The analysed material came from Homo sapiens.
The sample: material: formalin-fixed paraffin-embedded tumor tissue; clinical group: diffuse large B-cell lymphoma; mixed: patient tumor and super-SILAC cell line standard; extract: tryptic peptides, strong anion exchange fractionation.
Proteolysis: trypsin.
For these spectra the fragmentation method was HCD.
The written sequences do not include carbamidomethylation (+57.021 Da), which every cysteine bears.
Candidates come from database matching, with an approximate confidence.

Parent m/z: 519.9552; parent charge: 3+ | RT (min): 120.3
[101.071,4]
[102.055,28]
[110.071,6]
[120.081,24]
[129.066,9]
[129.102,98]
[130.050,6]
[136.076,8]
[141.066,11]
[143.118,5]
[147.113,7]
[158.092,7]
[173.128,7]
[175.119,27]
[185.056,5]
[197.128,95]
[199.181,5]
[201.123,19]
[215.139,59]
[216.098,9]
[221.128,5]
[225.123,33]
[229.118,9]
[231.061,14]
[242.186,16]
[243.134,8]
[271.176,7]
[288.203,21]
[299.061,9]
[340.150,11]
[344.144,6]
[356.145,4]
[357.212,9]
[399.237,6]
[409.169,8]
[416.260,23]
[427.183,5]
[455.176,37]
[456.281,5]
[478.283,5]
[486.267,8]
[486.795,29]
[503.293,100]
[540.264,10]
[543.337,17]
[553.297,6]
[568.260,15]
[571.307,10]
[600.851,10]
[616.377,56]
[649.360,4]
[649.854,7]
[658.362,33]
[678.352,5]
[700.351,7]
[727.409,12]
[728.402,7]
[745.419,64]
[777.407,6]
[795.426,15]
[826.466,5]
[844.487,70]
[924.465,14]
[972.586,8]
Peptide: Q[Deamidated]LDDLKVELSQLR
Certainty: 99%
Alternative assignments: -
Modified residues: deamidation on Q1
Molecular formula: C67H116N18O24
Calculated monoisotopic mass: 1556.8410 Da
Error: +1.8 ppm
Matched intensity: 69%
Bonds covered: 11 of 12
Protein: Large ribosomal subunit protein uL29 (RPL35, P42766)
Position in protein: 20-32
Taxon: Homo sapiens
Stretches of unproven order: Q1-L2
Assigned peaks: 175.119 y1, 288.203 y2, 416.260 y3, 503.293 y4, 616.377 y5, 745.419 y6, 844.487 y7, 972.586 y8, 486.795 y8(2+), 543.337 y9(2+), 600.851 y10(2+), 658.362 y11(2+), 243.134 b2, 158.092 y1-NH3, 271.176 y2-NH3, 399.237 y3-NH3, 486.267 y4-NH3, 727.409 y6-H2O, 478.283 y8-NH3(2+), 649.360 y11-H2O(2+), 649.854 y11-NH3(2+), 225.123 b2-H2O, 340.150 b3-H2O, 455.176 b4-H2O, 568.260 b5-H2O, 795.426 b7-H2O, 924.465 b8-H2O, 102.055 a1, 215.139 a2, 173.128 int LS-CO, 201.123 int LS, 216.098 int SQ, 229.118 int LD, 231.061 int DD, 242.186 int LK, 344.144 int LDD, 357.212 int DLK, 456.281 int DLKV, 101.071 imm Q